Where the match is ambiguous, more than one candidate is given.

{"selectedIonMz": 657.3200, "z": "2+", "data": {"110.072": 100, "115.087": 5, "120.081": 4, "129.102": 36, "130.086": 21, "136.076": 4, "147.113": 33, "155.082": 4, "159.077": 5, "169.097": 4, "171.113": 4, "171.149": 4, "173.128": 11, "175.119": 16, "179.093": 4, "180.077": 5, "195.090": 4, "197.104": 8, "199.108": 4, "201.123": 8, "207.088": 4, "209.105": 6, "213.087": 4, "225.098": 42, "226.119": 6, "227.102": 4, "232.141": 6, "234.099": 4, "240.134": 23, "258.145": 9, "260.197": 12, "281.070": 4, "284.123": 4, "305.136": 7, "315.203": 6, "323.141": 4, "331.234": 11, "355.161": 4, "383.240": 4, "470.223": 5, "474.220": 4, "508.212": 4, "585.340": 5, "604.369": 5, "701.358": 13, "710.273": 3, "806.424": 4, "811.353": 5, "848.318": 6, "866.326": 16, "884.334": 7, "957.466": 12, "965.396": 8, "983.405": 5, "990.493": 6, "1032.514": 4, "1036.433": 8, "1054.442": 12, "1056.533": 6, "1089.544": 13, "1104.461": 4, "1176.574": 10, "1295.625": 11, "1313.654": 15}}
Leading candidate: HSGPESDSSVALK (confident)
PTMs: none
Calculated monoisotopic mass: 1312.6259 Da
Precursor error: -0.4 ppm
Explained intensity: 65%
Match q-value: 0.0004
Taxon: Spodoptera frugiperda
Precursor neutral mass: 1312.625 Da
Peptide ends: one end was not made by the enzyme
Residues the ladder does not order: P4-E5, S6-D7
Fragment ions: 110.072 H immonium, 225.098 b2, 129.102 y1-H2O, 147.113 y1, 240.134 internal SVA-H2O, 130.086 y1-NH3, 866.326 b9-H2O, 1089.544 y11, 260.197 y2, 1054.442 b11, 331.234 y3, 1176.574 y12, 258.145 internal SVA, 965.396 b10-H2O, 197.104 a2, 1036.433 b11-H2O, 884.334 b9, 983.405 b10, 604.369 y6, 227.102 internal PE, 508.212 b5, 199.108 internal PE-CO, 806.424 y8, 284.123 internal GPE, 155.082 internal GP, 207.088 b2-H2O, 171.113 internal VA, 1032.514 y10, 710.273 b7

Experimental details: Organisms in this study: Spodoptera frugiperda and Trichoplusia ni. Proteins were cut into peptides with trypsin. Peaks come from MaxQuant's processed lists, in which most multiply charged fragments are given as 1+.